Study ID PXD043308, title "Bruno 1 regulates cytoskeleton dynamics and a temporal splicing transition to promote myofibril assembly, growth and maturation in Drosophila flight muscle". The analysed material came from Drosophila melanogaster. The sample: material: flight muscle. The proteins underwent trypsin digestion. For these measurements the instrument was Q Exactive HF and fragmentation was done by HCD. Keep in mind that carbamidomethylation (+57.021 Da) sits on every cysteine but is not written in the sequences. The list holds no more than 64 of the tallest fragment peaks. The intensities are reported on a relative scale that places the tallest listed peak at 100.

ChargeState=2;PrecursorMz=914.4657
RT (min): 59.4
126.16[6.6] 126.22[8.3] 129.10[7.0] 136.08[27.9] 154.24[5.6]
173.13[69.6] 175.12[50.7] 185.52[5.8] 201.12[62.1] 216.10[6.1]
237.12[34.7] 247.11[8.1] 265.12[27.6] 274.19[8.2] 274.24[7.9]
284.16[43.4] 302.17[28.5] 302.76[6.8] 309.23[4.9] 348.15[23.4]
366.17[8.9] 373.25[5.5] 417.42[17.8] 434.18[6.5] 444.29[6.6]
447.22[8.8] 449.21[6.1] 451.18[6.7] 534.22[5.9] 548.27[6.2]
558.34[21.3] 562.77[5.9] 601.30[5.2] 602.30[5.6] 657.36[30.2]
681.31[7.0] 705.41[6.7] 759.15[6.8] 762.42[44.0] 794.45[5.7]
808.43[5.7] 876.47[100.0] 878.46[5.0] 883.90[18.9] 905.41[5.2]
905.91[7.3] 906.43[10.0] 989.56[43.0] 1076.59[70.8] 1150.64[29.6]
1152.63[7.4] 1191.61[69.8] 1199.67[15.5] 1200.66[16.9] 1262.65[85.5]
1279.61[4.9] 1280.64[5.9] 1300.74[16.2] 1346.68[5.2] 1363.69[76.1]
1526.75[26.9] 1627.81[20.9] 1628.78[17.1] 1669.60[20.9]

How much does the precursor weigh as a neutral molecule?
By the relation M = (m/z − 1.00728) × 2, M is 1826.917 Da.

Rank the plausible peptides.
{"TVTYTADSINGFNAVVR": "99%"}

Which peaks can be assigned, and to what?
876.47 is y8, 1262.65 is y12, 1363.69 is y13, 1076.59 is y10, 1191.61 is y11, 173.13 is a2, 201.12 is b2, 175.12 is y1, 762.42 is y7, 284.16 is b3-H2O, 989.56 is y9, 237.12 is int(TY-CO), 302.17 is b3, 136.08 is imm Y, 265.12 is int(TY), 1526.75 is y14, 348.15 is int(TYT-H2O), 558.34 is y5, 1627.81 is y15, 366.17 is int(TYT), 447.22 is b4-H2O, 274.19 is y2, 247.11 is int(TY-H2O), 705.41 is y6, 444.29 is y4, 548.27 is b5-H2O, 373.25 is y3, 1346.68 is y13-NH3

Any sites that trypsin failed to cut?
Missed sites: 0.

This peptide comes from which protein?
Ccp84Ae (Ccp84Ae, O97062), residues 92 to 108.

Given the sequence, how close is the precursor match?
Calculation gives m/z 914.4654, hence an error of +0.3 ppm.

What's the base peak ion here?
m/z 876.47 corresponds to y8, i.e. the last 8 residues (NGFNAVVR), charge 1+.